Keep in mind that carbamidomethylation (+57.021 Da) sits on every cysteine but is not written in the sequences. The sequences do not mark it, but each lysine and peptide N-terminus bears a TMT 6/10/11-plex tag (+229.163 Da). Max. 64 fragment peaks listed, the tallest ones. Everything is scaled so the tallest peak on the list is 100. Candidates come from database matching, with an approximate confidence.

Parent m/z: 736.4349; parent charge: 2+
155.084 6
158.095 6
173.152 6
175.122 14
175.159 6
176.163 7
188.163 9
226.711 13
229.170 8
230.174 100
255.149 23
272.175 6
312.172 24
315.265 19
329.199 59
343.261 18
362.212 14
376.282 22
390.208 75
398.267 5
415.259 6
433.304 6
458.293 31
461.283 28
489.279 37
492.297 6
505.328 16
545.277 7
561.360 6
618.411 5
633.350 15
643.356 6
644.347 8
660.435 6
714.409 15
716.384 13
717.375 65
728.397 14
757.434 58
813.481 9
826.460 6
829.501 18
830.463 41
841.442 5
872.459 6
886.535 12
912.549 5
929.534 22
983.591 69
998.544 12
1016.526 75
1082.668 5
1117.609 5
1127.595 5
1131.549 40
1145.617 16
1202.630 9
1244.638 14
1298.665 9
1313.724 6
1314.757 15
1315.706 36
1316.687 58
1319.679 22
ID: CVPGPNIEK, 99%
Bond coverage: 7 of 8
Stretches of unproven order: P5-N6
Annotated peaks: 376.282 = y1; 505.328 = y2; 618.411 = y3; 415.259 = y5++; 886.535 = y6; 983.591 = y7; 492.297 = y7++; 1082.668 = y8; 390.208 = b1; 489.279 = b2; 643.356 = b4; 362.212 = a1; 461.283 = a2; 230.174 = whole tag
Likely also present: IDGSDIVSEGPR (2+), giving 175.122 = y1; 272.175 = y2; 329.199 = y3; 458.293 = b2; 545.277 = y5; 644.347 = y6; 717.375 = b5; 757.434 = y7; 830.463 = b6; 872.459 = y8; 929.534 = b7; 1016.526 = y10; 1131.549 = y11; 1145.617 = b9; 1202.630 = b10

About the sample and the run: The sample was prepared from Arabidopsis thaliana. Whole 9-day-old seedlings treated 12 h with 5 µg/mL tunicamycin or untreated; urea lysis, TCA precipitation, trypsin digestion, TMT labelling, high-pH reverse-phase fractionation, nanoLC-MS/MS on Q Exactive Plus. Experimental condition: material: whole seedlings. Cleavage enzyme: trypsin. The peptide ions were fragmented by HCD.